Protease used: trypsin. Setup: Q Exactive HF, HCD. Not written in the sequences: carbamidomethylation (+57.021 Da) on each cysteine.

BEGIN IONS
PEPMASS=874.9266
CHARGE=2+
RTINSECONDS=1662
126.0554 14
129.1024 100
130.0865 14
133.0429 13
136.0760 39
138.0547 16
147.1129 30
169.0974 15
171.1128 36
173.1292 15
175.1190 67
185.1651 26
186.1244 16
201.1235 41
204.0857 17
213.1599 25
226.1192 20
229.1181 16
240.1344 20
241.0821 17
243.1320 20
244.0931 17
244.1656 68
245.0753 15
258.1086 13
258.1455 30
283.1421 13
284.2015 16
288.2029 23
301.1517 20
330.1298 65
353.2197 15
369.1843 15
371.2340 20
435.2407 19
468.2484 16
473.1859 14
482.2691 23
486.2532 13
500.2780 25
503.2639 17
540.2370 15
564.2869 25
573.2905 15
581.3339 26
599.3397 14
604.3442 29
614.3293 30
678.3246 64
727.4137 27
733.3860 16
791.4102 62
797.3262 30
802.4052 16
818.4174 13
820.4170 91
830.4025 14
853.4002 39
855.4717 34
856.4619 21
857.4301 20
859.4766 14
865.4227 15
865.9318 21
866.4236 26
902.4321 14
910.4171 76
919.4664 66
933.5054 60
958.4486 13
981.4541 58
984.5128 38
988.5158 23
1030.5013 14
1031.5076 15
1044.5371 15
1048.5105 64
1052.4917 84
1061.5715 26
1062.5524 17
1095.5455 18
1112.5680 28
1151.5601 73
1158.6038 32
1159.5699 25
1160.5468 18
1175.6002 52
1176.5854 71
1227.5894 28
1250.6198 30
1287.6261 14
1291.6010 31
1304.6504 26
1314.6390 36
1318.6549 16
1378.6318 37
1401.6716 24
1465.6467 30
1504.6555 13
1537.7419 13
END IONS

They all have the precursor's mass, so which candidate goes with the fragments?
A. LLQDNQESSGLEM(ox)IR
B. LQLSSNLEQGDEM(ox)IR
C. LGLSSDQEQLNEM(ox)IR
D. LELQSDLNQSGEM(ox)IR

Chosen: C (LGLSSDQEQLNEM(ox)IR). Counting the matched b and y ions gives 5 for A, 5 for B, 19 for C and 6 for D.

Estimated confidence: 99%
Fragment annotation: 1176.5854 y9+, 175.1190 y1+, 919.4664 y7+, 678.3246 y5+, 1048.5105 y8+, 791.4102 y6+, 984.5128 y8-CH4SO+, 1378.6318 y11+, 171.1128 b2+, 1314.6390 b12+, 855.4717 y7-CH4SO+, 1291.6010 y10+, 1465.6467 y12+, 258.1455 GLS internal, 614.3293 y5-CH4SO+, 1112.5680 y9-CH4SO+, 727.4137 y6-CH4SO+, 866.4236 precursor-NH3++, 564.2869 y4+, 1401.6716 y12-CH4SO+, 288.2029 y2+, 865.9318 precursor-H2O++, 240.1344 GLS-H2O internal, 371.2340 b4+, 435.2407 y3+, 284.2015 b3+, 353.2197 b4-H2O+, 573.2905 b6+, 1031.5076 y8-H2O+ isotope, 1030.5013 y8-H2O+, 902.4321 y7-NH3+, 830.4025 b8+, 958.4486 b9+
Likely co-fragmented peptide: VLEGTVVAAGPGNWDHK, charge 2, m/z 875.45; its peaks: 147.1129 y1+, 213.1599 b2+, 599.3397 b6+, 853.4002 y7+, 910.4171 y8+, 981.4541 y9+, 1052.4917 y10+, 1151.5601 y11+, 1537.7419 y15+